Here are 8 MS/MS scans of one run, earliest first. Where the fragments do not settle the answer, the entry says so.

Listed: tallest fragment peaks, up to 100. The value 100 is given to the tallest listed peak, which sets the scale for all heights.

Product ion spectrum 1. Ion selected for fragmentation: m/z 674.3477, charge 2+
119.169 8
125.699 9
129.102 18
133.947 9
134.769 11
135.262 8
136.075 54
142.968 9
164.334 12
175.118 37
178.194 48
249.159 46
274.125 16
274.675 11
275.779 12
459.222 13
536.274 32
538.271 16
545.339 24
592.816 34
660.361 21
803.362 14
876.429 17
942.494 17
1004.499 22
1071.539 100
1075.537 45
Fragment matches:
m/z 175.118: y1+ +R
m/z 545.339: y4+ +KLE
m/z 660.361: y5+ +D
m/z 942.494: y8+ +N(-17.03)GK
m/z 1071.539: y9+ +E
m/z 536.274: y9++
m/z 592.816: y10++ +L
m/z 803.362: b7+
m/z 249.159: a2+
m/z 136.075: immonium Y
Proposed sequence: YLEN(-17.03)GKDKLER
Probability: 70%
Also possible: nothing close
Observed mass: 1346.681 Da

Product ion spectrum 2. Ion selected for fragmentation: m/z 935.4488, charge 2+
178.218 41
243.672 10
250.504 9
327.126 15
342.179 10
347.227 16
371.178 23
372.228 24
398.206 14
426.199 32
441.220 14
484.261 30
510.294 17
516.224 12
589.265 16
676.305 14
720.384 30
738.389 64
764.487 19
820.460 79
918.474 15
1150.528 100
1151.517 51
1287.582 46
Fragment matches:
m/z 1150.528: y10+
m/z 1287.582: y11+ +H
m/z 371.178: b3+ +PLC(+57.02)
m/z 484.261: b4+ +L
m/z 720.384: b6+ +VH
Proposed sequence: PLC(+57.02)LVHPSSETC(+57.02)NSIR
Probability: 90%
Also possible: nothing close
Matched intensity: 33%
Observed mass: 1868.883 Da

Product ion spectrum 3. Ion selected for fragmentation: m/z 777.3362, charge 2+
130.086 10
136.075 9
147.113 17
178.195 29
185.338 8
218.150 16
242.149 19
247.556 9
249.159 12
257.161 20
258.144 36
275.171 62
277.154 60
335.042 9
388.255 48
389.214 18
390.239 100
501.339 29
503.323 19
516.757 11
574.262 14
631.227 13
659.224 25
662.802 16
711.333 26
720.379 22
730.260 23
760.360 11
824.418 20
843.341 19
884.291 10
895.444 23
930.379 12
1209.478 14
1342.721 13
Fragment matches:
m/z 147.113: y1+ +K
m/z 218.150: y2+ +A
m/z 711.333: y6+
m/z 824.418: y7+ +L
m/z 895.444: y8+ +A
m/z 516.757: y9++ +H
m/z 659.224: b5+
m/z 730.260: b6+ +A
m/z 843.341: b7+ +L
m/z 930.379: b8+ +S
m/z 130.086: y1-NH3+
m/z 631.227: a5+
m/z 136.075: immonium Y
Proposed sequence: C(+57.02)YTN(-17.03)HALSYDQAK
Probability: 70%
Also possible: nothing close
Observed mass: 1552.658 Da

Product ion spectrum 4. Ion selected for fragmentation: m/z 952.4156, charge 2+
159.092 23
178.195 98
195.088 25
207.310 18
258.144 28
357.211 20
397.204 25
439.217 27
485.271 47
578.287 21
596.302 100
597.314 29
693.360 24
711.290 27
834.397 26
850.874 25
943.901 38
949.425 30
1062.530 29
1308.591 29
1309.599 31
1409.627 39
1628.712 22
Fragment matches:
m/z 439.217: y3+ +YEK
m/z 834.397: y7+
m/z 949.425: y8+ +D
m/z 1062.530: y9+ +I
m/z 1308.591: y11+ +DM
m/z 1409.627: y12+ +T
m/z 711.290: b6+
m/z 258.144: y2-H2O+
m/z 850.874: y15-NH3++
m/z 943.901: prec-NH3++
m/z 195.088: int. GH
m/z 159.092: immonium W
m/z 1309.599: y11+ 13C
Proposed sequence: WNGHTDMIDQD(-18.01)GLYEK
Probability: 30%
Also possible: WNGHTDMID(-18.01)QDGLYEK (prob. 5%)
Observed mass: 1902.817 Da

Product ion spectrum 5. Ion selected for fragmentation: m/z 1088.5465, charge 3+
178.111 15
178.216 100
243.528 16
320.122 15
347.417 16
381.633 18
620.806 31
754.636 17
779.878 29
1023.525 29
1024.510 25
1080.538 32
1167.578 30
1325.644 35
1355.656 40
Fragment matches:
m/z 1023.525: y10+
m/z 1080.538: y11+ +G
m/z 1167.578: y12+ +S
m/z 1325.644: y14+ +SA
m/z 1355.656: b16+
Proposed sequence: LPSGSGAASPTGSAVDIRAGAISASGPELQGAGHSK as its M+2 isotope
Probability: 40%
Also possible: LPSGSGAASPTGSAVDIRAGAISASGPELQ(+0.98)GAGHSK as its M+1 isotope (prob. 20%)
Observed mass: 3262.618 Da (M+2 peak)

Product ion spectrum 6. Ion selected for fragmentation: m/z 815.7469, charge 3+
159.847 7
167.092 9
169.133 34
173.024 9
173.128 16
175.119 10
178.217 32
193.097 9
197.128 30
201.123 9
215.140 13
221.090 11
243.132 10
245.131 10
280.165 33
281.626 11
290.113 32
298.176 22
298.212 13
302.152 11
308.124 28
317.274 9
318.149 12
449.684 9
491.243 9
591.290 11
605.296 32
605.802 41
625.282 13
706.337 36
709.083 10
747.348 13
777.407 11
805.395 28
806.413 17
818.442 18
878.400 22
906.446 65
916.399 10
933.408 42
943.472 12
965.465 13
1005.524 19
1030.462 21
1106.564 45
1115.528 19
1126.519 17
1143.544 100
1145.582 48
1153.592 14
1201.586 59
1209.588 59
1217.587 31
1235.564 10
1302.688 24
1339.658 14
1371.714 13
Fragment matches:
m/z 491.243: y4+
m/z 605.296: y5+ +N
m/z 706.337: y6+ +T
m/z 805.395: y7+ +V
m/z 906.446: y8+ +T
m/z 1005.524: y9+ +V
m/z 1106.564: y10+ +T
m/z 1302.688: y12+ +PV
m/z 243.132: b2+ +EI
m/z 747.348: b5+ +YFH(+57.02)
m/z 933.408: b7+ +GE
m/z 1030.462: b8+ +P
m/z 1143.544: b9+ +I
m/z 1339.658: b11+ +PV
m/z 215.140: a2+
m/z 280.165: int. PVT-H2O
m/z 298.176: int. PVT
Proposed sequence: EIYFH(+57.02)GEPIPVTVTVTNNTEK
Probability: 65%
Also possible: EIYFHGE(+57.02)PIPVTVTVTNNTEK (prob. 5%)
Observed mass: 2444.219 Da

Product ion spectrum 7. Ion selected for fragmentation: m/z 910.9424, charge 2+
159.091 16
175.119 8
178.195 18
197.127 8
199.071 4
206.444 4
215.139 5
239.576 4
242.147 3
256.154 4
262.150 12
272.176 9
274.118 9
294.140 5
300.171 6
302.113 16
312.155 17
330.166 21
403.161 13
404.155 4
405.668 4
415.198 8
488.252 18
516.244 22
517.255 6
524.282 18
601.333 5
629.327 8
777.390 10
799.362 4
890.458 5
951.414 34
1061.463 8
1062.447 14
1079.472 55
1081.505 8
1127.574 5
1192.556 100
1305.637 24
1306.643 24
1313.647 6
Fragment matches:
m/z 175.119: y1+ +R
m/z 524.282: y4+ +TFT
m/z 951.414: y9+
m/z 1079.472: y10+ +Q
m/z 1192.556: y11+ +L
m/z 1305.637: y12+ +I
m/z 215.139: b2+ +LT
m/z 330.166: b3+ +D
m/z 516.244: b4+ +W
m/z 629.327: b5+ +I
m/z 1061.463: y10-H2O+
m/z 1062.447: y10-NH3+
m/z 197.127: b2-H2O+
m/z 312.155: b3-H2O+
m/z 488.252: a4+
m/z 601.333: a5+
m/z 242.147: int. LQ
m/z 272.176: int. WI-CO
m/z 274.118: int. DW-CO
m/z 300.171: int. WI
m/z 302.113: int. DW
m/z 403.161: int. TDW
m/z 415.198: int. DWI
m/z 159.091: immonium W
m/z 1306.643: y12+ 13C
Proposed sequence: LTDWILQD(-18.01)GSADTFTR
Probability: 35%
Also possible: LTDWILQDGSAD(-18.01)TFTR (prob. 35%); LTDWILQDGS(-18.01)ADTFTR (prob. 15%)
Observed mass: 1819.870 Da

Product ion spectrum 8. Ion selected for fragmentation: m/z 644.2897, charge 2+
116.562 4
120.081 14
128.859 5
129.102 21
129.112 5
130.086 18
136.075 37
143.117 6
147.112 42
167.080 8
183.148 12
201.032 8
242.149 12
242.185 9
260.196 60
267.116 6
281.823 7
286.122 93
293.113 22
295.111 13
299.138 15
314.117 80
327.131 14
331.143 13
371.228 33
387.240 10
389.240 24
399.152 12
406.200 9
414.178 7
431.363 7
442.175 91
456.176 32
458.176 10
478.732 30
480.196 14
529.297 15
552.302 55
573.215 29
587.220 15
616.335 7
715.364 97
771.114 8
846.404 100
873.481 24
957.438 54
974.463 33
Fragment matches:
m/z 147.112: y1+ +K
m/z 260.196: y2+ +L
m/z 389.240: y3+ +E
m/z 552.302: y4+ +Y
m/z 715.364: y5+ +Y
m/z 846.404: y6+ +M
m/z 974.463: y7+ +Q
m/z 201.032: b2+ +C(+39.99)G
m/z 314.117: b3+ +I
m/z 442.175: b4+ +Q
m/z 573.215: b5+ +M
m/z 129.102: y1-H2O+
m/z 130.086: y1-NH3+
m/z 242.185: y2-H2O+
m/z 371.228: y3-H2O+
m/z 957.438: y7-NH3+
m/z 478.732: y7-H2O++
m/z 286.122: a3+
m/z 414.178: a4+
m/z 242.149: int. IQ
m/z 267.116: int. MY-CO
m/z 293.113: int. YE
m/z 295.111: int. MY
m/z 299.138: int. YY-CO
m/z 327.131: int. YY
m/z 406.200: int. YEL
m/z 456.176: int. YYE
m/z 458.176: int. MYY
m/z 587.220: int. MYYE
m/z 136.075: immonium Y
Proposed sequence: C(+39.99)GIQMYYELK
Probability: 75%
Also possible: nothing close
Observed mass: 1286.565 Da

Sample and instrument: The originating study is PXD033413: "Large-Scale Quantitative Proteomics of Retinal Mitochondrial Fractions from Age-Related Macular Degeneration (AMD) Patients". Species of origin: Homo sapiens. RPE pellets freeze/thawed, differential centrifugation to organelle-enriched fraction; surfactant cocktail extraction, precipitation, on-pellet tryptic digestion; nano-LC (65 cm C18, 180 min) Orbitrap Fusion Lumos DDA, HCD, 240k MS1 (IonStar label-free). The sample: material: retinal pigment epithelium, organelle-enriched fraction; clinical group: early AMD (Minnesota Grading System stage 2). The enzyme used for digestion was trypsin. These spectra were measured on Orbitrap Fusion Lumos.